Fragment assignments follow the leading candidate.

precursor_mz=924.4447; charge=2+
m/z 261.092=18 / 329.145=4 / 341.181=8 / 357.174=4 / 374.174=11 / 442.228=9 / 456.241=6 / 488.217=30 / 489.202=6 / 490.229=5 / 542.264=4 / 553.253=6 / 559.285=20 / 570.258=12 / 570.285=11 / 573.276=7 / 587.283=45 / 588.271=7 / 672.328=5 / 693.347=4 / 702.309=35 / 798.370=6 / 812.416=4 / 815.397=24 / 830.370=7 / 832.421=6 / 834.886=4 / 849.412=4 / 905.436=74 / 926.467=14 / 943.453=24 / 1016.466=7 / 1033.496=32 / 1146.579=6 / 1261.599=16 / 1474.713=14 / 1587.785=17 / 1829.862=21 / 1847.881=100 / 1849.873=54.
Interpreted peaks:
1847.88: precursor
905.44: y8
587.28: b5
702.31: b6
1033.50: y9
488.22: b4
943.45: b8
815.40: b7
559.29: a5
261.09: b2
1587.79: y14
1261.60: y11
1474.71: y13
570.26: b5-NH3
374.17: b3
442.23: INVD internal
1016.47: y9-NH3
1146.58: y10
798.37: b7-NH3
456.24: EINV internal
672.33: y12-NH3++
693.35: y6
329.15: NVD internal
357.17: EIN internal
Leading candidate: MEINVDIQPDC(cam)TATLK (confident, 99%)
Mods: carbamidomethylation on C11
Elemental formula: C77H130N20O28S2
Theoretical neutral mass: 1846.8805 Da
Mass error: -3.0 ppm
Share of listed intensity explained: 76%
Bond coverage: 8 of 15
From protein: Trigger factor (tig, B2UQZ3)
Precursor neutral mass: 1846.875 Da
Order not fixed by the main ion series: M1-E2, P9-D10, C11-K16

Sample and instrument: This one is from Akkermansia muciniphila ATCC BAA-835. Sample conditions: strain: ATCC BAA-835; treatment: monoculture; medium: BHI base medium; material: cell pellet; time: 24 h. Proteins were subjected to digestion with trypsin. Spectrometer: timsTOF Pro.